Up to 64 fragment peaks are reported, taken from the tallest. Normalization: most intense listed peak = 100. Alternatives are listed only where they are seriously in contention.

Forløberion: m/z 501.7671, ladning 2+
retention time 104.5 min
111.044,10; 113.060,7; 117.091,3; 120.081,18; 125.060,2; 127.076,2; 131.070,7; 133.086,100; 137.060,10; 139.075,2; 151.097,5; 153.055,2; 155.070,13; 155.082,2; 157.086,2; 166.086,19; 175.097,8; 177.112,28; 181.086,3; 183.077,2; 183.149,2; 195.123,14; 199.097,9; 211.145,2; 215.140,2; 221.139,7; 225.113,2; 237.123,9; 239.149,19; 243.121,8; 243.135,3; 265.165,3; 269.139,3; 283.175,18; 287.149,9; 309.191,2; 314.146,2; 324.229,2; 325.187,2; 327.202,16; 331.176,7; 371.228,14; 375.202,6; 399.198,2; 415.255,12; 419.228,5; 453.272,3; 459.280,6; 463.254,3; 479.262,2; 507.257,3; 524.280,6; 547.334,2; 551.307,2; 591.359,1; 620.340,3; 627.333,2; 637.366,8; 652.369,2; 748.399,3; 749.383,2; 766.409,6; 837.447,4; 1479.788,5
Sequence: QANPILEAF
Conf.: medium
Alternatives: QANPLLEAF (very low)
Precursor neutral mass: 1001.520 Da
Ions assigned under the best match:
111.044,10 <unassigned>; 113.060,7 <unassigned>; 117.091,3 <unassigned>; 120.081,18 <imm(F)>; 125.060,2 <unassigned>; 127.076,2 <unassigned>; 131.070,7 <unassigned>; 133.086,100 <unassigned>; 137.060,10 <unassigned>; 139.075,2 <unassigned>; 151.097,5 <unassigned>; 153.055,2 <unassigned>; 155.070,13 <unassigned>; 155.082,2 <unassigned>; 157.086,2 <unassigned>; 166.086,19 <y_1>; 175.097,8 <unassigned>; 177.112,28 <unassigned>; 181.086,3 <unassigned>; 183.077,2 <b_2-NH3>; 183.149,2 <unassigned>; 195.123,14 <unassigned>; 199.097,9 <unassigned>; 211.145,2 <unassigned>; 215.140,2 <unassigned>; 221.139,7 <unassigned>; 225.113,2 <unassigned>; 237.123,9 <y_2>; 239.149,19 <unassigned>; 243.121,8 <unassigned>; 243.135,3 <unassigned>; 265.165,3 <unassigned>; 269.139,3 <unassigned>; 283.175,18 <unassigned>; 287.149,9 <unassigned>; 309.191,2 <unassigned>; 314.146,2 <b_3>; 324.229,2 <unassigned>; 325.187,2 <unassigned>; 327.202,16 <unassigned>; 331.176,7 <unassigned>; 371.228,14 <unassigned>; 375.202,6 <unassigned>; 399.198,2 <unassigned>; 415.255,12 <unassigned>; 419.228,5 <unassigned>; 453.272,3 <unassigned>; 459.280,6 <unassigned>; 463.254,3 <unassigned>; 479.262,2 <unassigned>; 507.257,3 <b_5-NH3>; 524.280,6 <b_5>; 547.334,2 <unassigned>; 551.307,2 <unassigned>; 591.359,1 <unassigned>; 620.340,3 <b_6-NH3>; 627.333,2 <unassigned>; 637.366,8 <b_6>; 652.369,2 <unassigned>; 748.399,3 <b_7-H2O>; 749.383,2 <b_7-NH3>; 766.409,6 <b_7>; 837.447,4 <b_8>; 1479.788,5 <unassigned>

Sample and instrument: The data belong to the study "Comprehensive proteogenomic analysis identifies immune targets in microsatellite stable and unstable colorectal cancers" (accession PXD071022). The sample was taken from Homo sapiens. Sample conditions: material: primary tumor tissue (sigmoid colon); clinical group: colon adenocarcinoma; extract: HLA class I peptides (W6/32 immunoprecipitation). These are peptides measured without any protease digest. The mass spectrometer used for acquisition was Orbitrap Ascend.